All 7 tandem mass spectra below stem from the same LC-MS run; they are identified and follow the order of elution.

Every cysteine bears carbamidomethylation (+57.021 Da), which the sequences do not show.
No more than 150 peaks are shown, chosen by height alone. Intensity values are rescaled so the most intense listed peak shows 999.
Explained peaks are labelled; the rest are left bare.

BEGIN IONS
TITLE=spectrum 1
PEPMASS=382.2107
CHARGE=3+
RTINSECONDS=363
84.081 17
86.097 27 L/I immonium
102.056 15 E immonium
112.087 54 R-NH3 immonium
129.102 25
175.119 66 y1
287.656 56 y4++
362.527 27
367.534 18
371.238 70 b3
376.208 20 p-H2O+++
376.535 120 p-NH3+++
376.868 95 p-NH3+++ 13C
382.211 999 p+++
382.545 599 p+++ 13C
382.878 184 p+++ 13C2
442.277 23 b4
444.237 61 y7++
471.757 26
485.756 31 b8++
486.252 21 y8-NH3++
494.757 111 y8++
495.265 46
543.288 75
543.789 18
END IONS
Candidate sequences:
1. RTLAERNER, probability 99%
Mods: none
Calculated mass: 1143.6109 Da
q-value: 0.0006

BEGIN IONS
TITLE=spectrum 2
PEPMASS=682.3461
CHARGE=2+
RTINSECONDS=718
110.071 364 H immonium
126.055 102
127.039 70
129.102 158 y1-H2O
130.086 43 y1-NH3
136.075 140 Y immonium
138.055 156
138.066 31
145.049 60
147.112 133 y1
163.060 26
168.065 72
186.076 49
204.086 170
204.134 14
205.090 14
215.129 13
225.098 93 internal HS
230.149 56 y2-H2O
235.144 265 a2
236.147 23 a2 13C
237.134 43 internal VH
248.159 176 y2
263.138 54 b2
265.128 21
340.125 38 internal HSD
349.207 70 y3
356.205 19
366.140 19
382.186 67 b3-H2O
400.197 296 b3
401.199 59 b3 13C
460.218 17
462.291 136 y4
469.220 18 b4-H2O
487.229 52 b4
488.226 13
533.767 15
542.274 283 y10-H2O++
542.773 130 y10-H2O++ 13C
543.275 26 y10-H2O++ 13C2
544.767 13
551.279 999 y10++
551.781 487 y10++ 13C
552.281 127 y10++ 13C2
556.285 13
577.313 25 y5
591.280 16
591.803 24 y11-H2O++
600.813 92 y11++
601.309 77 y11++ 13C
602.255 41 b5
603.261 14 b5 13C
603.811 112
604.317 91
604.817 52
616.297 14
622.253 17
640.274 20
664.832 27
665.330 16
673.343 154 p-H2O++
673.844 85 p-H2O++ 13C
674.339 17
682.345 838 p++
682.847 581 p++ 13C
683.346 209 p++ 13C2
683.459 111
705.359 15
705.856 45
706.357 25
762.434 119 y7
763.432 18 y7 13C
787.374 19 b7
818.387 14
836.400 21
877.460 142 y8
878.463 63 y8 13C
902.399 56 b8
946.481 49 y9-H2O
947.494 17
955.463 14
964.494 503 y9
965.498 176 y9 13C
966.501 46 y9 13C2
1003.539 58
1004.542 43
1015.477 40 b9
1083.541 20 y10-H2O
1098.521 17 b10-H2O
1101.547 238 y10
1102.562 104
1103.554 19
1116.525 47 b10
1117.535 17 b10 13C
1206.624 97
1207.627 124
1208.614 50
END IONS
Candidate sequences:
1. YVHSDGKDLTTK, probability 99%
Mods: none
Calculated mass: 1362.6779 Da
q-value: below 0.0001
Protein's organism: Nasonia vitripennis

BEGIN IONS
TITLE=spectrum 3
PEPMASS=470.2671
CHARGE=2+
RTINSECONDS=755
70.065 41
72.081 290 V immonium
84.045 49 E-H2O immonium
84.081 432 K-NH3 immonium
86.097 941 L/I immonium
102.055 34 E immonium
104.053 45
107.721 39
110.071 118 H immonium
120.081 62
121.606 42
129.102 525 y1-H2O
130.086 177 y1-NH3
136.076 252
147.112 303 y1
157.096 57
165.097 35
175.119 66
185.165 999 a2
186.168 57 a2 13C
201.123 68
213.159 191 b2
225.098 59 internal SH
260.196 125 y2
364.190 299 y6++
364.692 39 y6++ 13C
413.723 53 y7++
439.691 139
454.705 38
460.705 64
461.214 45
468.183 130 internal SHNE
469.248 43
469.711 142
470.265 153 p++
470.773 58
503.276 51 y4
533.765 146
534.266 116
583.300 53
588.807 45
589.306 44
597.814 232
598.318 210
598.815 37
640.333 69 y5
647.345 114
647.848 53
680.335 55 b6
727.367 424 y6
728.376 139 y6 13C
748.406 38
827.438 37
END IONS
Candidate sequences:
1. LVSHNELK, probability 99%
Mods: none
Calculated mass: 938.5185 Da
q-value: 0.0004
Protein's organism: Nasonia vitripennis

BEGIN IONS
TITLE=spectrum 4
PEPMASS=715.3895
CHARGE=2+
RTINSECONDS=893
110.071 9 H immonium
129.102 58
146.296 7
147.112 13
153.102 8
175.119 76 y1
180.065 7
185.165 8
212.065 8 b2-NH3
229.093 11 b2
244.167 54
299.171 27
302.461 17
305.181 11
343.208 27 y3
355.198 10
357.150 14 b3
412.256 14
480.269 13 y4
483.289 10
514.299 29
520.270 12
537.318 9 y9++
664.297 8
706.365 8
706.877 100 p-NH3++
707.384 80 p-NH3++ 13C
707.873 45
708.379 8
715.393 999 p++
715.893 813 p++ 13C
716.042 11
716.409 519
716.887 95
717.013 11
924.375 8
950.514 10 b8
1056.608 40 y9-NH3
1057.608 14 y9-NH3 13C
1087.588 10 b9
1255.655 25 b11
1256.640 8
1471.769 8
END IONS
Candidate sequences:
1. NNQPLLNRHPAR, probability 90%
Mods: none
Calculated mass: 1428.7698 Da
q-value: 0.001

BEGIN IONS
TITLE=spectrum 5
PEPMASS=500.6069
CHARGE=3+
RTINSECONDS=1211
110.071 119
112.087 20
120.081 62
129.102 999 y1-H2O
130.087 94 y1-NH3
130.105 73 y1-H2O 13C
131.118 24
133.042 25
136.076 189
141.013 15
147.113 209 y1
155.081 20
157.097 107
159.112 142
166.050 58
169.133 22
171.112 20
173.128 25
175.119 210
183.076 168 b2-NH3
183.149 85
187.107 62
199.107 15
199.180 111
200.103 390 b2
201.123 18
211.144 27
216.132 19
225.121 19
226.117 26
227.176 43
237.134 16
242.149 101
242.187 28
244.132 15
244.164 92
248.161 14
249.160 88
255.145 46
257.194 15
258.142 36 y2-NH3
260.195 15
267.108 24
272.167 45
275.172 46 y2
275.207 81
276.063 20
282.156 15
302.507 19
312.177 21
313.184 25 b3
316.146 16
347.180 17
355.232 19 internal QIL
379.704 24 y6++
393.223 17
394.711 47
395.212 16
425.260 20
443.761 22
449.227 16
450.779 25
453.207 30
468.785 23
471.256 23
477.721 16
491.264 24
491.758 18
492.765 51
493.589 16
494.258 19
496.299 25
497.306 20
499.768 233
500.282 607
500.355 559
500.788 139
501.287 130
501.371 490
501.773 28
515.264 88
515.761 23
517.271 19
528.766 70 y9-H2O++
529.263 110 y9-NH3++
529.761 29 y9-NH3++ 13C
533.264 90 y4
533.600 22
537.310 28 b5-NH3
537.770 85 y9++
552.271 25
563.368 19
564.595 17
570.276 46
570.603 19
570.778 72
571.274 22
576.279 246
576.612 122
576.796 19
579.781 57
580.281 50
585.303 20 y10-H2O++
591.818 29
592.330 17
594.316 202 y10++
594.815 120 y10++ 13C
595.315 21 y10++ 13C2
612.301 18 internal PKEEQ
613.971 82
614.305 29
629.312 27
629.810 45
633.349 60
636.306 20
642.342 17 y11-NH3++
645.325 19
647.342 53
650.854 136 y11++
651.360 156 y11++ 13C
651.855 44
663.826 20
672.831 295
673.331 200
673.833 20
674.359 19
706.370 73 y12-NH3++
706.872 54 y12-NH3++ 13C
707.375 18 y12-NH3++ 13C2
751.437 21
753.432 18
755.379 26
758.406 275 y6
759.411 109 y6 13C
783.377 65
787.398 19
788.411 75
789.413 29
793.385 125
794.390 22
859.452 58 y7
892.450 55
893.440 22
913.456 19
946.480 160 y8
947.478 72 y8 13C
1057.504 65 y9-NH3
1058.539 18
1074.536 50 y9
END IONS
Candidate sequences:
1. AQILQSTPKEEQK, probability 99%
Mods: none
Calculated mass: 1498.7991 Da
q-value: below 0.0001
Probably co-isolated: GVSVEHVCHAIHR (3+), giving b2 157.097, y1 175.119, y2 312.177, y3 425.260, y4 496.299, y6 793.385, y7 892.450

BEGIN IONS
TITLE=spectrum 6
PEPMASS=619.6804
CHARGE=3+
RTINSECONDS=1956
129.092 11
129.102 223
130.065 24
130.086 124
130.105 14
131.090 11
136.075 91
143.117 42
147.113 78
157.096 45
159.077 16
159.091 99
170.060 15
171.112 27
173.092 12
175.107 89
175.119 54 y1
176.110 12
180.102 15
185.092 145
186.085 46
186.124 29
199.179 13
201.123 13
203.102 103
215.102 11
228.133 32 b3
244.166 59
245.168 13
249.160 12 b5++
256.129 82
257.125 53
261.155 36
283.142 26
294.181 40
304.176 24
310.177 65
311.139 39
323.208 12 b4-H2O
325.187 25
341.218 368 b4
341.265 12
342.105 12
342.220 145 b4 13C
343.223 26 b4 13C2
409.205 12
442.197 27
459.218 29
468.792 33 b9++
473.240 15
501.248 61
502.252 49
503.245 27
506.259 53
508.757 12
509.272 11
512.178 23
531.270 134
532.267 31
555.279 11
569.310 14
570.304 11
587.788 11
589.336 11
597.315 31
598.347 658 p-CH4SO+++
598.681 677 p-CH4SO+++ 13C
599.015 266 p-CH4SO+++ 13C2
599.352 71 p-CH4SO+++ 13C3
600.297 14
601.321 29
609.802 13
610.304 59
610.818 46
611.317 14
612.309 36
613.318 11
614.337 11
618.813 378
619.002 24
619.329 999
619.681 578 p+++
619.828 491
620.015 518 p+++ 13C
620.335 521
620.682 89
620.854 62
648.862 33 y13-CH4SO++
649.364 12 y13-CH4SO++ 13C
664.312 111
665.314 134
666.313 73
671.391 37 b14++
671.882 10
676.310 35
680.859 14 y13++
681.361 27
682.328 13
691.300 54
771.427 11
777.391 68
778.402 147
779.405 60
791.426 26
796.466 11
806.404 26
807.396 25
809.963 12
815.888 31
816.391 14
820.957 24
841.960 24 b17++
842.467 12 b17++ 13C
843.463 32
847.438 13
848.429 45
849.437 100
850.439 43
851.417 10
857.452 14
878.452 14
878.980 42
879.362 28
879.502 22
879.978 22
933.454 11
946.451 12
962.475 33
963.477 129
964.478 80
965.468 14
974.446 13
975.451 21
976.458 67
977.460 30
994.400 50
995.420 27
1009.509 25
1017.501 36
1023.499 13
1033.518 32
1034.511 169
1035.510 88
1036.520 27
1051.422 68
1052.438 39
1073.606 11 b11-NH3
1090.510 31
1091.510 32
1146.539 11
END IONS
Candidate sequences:
1. GGILRPVSRPGPPGPPM[Oxidation]R, probability 90%
Mods: oxidation on M17
Calculated mass: 1856.0203 Da
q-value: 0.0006
Probably co-isolated: TTANAIYCPPK (2+), giving y1 147.113, b2 203.102, y2 244.166, b5 459.218, y4 501.248, y5 664.312, y6 777.391, y7 848.429, y8 962.475, y9 1033.518

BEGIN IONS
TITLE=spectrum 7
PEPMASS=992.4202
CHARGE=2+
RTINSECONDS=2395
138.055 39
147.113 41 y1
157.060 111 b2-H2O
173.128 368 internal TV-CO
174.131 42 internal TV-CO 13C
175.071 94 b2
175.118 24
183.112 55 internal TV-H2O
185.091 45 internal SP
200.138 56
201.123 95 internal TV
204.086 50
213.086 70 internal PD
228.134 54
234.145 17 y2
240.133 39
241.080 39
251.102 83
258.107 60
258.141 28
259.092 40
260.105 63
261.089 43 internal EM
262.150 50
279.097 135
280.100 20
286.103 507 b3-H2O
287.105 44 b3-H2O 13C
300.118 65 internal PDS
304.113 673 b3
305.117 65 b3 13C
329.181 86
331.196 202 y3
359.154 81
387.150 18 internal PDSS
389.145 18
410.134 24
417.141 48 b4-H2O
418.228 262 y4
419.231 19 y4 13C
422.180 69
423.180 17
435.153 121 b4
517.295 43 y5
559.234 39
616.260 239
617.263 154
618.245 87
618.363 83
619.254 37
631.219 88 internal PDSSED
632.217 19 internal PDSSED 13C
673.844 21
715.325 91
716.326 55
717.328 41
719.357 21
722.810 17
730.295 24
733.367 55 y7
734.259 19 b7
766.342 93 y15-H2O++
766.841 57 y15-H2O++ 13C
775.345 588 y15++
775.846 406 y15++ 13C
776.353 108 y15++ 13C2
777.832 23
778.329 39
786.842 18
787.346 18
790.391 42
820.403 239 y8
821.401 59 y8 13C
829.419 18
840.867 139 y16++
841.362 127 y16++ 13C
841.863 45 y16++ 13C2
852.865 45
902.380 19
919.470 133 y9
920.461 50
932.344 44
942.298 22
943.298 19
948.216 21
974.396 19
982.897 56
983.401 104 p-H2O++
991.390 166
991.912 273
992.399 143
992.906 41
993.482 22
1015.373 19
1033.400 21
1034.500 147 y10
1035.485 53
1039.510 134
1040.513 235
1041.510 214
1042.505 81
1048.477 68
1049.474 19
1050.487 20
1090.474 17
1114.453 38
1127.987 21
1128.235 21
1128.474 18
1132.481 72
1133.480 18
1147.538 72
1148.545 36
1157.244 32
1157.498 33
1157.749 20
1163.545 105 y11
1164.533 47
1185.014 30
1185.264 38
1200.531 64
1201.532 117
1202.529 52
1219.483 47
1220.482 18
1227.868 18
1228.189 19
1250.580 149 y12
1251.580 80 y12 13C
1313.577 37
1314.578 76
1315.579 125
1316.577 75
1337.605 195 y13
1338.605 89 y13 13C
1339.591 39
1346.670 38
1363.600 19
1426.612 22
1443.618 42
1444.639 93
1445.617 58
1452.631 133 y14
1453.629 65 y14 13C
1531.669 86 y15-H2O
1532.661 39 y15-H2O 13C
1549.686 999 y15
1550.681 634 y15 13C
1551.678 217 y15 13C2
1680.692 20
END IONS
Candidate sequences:
1. SSEMPDSSEDVSDTVSPSK, probability 99%
Mods: none
Calculated mass: 1982.8263 Da
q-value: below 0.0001

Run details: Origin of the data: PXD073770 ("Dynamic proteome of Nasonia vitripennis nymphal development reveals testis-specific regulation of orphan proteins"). Sample origin: Nasonia vitripennis. Protease for the digest: trypsin. The instrument used was Q Exactive HF.